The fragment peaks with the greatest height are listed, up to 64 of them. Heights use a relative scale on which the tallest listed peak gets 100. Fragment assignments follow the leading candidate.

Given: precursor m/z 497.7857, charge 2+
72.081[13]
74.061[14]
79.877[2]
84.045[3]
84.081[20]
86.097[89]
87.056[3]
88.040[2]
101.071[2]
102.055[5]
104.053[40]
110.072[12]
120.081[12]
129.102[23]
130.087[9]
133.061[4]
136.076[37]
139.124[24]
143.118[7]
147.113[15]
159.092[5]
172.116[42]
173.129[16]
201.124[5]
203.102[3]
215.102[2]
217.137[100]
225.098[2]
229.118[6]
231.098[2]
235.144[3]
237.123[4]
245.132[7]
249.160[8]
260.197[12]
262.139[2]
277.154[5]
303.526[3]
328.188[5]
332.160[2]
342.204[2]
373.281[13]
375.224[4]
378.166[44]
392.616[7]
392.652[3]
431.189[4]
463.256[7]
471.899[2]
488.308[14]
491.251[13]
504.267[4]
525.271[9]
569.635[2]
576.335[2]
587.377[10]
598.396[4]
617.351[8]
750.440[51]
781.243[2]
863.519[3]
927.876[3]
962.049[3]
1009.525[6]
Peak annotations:
* 217.137 = a2
* 86.097 = imm(L/I)
* 750.440 = y6
* 378.166 = internal YVD
* 104.053 = imm(M)
* 136.076 = imm(Y)
* 129.102 = y1-H2O
* 84.081 = imm(K-NH3)
* 147.113 = y1
* 488.308 = y4
* 491.251 = internal IYVD
* 373.281 = y3
* 72.081 = imm(V)
* 260.197 = y2
* 587.377 = y5
* 130.087 = y1-NH3
* 249.160 = internal IY-CO
* 245.132 = b2
* 229.118 = internal DL
* 201.124 = internal DL-CO
* 328.188 = internal VDL
* 277.154 = internal IY
* 863.519 = y7
* 215.102 = internal VD
* 342.204 = internal DLL
* 88.040 = imm(D)
Likeliest peptide: MIYVDLLK
Conf.: near certain
Modifications: none
Molecular formula: C47H79N9O12S
Explained intensity: 69%
Backbone bonds with an ion: 7 of 7
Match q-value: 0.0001
Protein match: Putative endoplasmic reticulum oxidoreductin 1 (ERO1) (A0A3Q0KKU1)
Protein positions: 174-181
Protein's organism: Schistosoma mansoni
Precursor neutral mass: 993.557 Da

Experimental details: The sample comes from Schistosoma mansoni. Recorded for this sample: material: esophageal fragment; time: adult, 45 days after mouse infection. Proteins were subjected to digestion with trypsin.